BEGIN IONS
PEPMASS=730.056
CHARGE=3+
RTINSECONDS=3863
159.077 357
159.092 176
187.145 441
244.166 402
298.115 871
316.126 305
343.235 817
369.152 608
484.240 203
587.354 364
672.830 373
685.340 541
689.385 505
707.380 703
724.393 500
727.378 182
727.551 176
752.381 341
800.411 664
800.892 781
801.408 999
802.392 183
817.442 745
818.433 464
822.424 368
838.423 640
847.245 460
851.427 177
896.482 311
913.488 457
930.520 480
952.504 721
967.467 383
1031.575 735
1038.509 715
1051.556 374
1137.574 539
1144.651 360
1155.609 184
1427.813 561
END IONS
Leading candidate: [+43.0058]-ANSATTATPSVLTIQSSATPVK
Match confidence: 0.90
Mods: carbamylation on the N-terminus
Elemental formula: C92H158N26O35
Bonds covered: 8 of 21
Species: Homo sapiens
Precursor neutral mass: 2187.146 Da
Order not shown by the fragments: A1-S3, A4-T8, P9-V11, S16-T19, P20-K22
Peak labels: 298.12 -> b3-H2O, 316.13 -> b3, 343.24 -> y3, 369.15 -> b4-H2O, 689.39 -> y7, 800.41 -> y8-NH3, 817.44 -> y8, 930.52 -> y9, 1031.58 -> y10, 1144.65 -> y11, 1427.81 -> y14

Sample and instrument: Taxonomy: Homo sapiens. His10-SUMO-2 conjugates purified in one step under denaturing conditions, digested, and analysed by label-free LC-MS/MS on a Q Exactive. The sample: strain: U2OS; treatment: hydroxyurea; time: 24 h; extract: His10-SUMO-2 conjugate purification (denaturing). Cleavage enzyme: trypsin. Fragmented by HCD.